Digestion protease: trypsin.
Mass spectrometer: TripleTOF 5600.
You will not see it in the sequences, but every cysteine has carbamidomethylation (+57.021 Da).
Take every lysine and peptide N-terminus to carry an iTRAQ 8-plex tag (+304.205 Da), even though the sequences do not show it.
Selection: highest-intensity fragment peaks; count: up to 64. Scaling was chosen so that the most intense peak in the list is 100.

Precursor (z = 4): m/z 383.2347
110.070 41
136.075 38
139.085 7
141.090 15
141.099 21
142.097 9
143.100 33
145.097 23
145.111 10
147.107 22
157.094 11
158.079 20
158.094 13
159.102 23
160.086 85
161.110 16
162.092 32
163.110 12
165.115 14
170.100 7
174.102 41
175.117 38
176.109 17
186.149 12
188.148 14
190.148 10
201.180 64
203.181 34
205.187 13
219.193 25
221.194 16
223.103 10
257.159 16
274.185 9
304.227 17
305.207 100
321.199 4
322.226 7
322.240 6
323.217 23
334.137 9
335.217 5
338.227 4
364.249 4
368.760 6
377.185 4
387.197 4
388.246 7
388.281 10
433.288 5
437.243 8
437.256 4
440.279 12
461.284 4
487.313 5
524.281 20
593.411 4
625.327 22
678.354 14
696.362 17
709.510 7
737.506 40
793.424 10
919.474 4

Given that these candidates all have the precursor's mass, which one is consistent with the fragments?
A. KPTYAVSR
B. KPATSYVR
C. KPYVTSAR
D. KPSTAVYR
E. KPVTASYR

(B)

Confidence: very high, 99%
Fragment assignments: 175.117 -> y1, 274.185 -> y2, 437.256 -> y3, 524.281 -> y4, 625.327 -> y5, 696.362 -> y6, 793.424 -> y7, 737.506 -> b1, 158.094 -> y1-NH3, 257.159 -> y2-NH3, 678.354 -> y6-H2O, 709.510 -> a1, 136.075 -> imm(Y)